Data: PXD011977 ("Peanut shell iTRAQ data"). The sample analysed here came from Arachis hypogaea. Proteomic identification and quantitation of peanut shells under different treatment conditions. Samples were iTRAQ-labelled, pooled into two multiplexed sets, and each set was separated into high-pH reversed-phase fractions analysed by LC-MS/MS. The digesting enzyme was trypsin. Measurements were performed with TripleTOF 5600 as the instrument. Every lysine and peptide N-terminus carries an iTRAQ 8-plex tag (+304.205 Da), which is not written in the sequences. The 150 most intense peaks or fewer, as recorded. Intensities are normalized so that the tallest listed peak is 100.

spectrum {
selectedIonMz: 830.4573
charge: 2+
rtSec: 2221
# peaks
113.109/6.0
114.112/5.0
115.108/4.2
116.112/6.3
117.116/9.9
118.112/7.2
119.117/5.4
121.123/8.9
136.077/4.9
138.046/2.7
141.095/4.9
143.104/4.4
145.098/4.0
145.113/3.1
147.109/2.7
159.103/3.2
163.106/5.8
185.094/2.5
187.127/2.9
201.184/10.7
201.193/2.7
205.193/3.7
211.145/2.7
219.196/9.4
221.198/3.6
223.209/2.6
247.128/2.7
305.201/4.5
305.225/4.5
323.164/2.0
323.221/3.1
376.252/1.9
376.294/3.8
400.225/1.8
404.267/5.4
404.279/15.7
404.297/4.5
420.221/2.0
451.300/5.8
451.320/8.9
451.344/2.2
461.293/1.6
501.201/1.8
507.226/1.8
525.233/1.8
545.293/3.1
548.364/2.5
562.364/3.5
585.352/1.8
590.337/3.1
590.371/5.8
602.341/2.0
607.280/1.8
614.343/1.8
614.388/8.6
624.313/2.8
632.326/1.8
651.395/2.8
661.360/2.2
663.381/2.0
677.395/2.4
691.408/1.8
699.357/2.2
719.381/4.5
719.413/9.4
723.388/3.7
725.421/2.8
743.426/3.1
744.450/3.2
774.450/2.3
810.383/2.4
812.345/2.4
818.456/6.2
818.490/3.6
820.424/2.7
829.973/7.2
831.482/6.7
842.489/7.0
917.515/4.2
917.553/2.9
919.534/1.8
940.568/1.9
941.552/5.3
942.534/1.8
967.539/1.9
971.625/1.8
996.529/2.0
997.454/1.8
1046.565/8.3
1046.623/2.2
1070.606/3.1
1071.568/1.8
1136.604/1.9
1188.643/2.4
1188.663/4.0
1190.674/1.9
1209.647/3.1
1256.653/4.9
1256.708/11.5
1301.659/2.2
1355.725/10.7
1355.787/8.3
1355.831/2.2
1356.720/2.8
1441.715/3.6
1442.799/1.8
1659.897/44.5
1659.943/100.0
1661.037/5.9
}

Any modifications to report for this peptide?
The answer is no.

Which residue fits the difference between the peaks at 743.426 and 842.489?
The spacing of 99.063 matches valine (V), whose residue mass is 99.068.

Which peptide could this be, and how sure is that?
#1 VWEVVEYK (near certain, 99%)

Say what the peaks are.
reporter ion 113.109, reporter ion 114.112, reporter ion 115.108, reporter ion 116.112, reporter ion 117.116, reporter ion 118.112, reporter ion 119.117, immonium Y 136.077, a1 376.294, b1 404.279, y1 451.320, a2 562.364, b2 590.371, y2 614.388, a3 691.408, b3 719.413, y3-H2O 725.421, y3 743.426, b4 818.456, y4 842.489, b5 917.553, y5 941.552, b6 1046.565, y6 1070.606, b7 1209.647, y7 1256.708

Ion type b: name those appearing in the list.
b1, b2, b3, b4, b5, b6 and b7.

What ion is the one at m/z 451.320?
m/z 451.320 corresponds to y1, i.e. the last residue (K), charge 1+.

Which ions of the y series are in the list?
y1, y2, y3, y4, y5, y6 and y7.

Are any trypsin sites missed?
No.